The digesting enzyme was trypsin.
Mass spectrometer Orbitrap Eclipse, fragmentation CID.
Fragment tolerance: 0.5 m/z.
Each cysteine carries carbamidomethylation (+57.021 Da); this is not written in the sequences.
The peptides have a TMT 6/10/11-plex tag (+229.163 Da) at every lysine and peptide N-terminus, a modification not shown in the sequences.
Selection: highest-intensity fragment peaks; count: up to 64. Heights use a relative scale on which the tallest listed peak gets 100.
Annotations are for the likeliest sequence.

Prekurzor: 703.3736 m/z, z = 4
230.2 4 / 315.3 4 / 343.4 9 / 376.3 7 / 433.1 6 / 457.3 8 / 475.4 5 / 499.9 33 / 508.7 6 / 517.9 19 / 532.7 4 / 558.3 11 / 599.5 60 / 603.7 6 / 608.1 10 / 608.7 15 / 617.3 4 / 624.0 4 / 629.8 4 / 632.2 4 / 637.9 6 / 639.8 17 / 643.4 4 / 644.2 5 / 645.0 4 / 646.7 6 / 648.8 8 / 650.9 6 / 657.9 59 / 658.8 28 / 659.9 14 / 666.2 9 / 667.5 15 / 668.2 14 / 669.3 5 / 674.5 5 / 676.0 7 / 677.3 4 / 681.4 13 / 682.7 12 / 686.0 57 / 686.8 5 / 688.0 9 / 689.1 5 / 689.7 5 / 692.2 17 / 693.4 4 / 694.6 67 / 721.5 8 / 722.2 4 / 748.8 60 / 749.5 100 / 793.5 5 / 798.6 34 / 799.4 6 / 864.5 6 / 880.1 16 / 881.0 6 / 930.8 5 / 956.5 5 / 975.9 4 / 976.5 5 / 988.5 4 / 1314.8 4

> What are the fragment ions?
376.3: y1, 748.8: y11^2, 499.9: y11^3, 880.1: y13^2, 930.8: y14^2, 722.2: b4, 793.5: b5, 864.5: b6, 1314.8: b10, 657.9: b10^2, 643.4: y3-NH3, 667.5: y16-H2O^3, 648.8: b10-H2O^2, 608.7: y8^2 or b9^2, 798.6: y12^2 or b13^2

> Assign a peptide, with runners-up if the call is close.
TFDEAASTYVPIAQQVEAFHK (confidence 99%)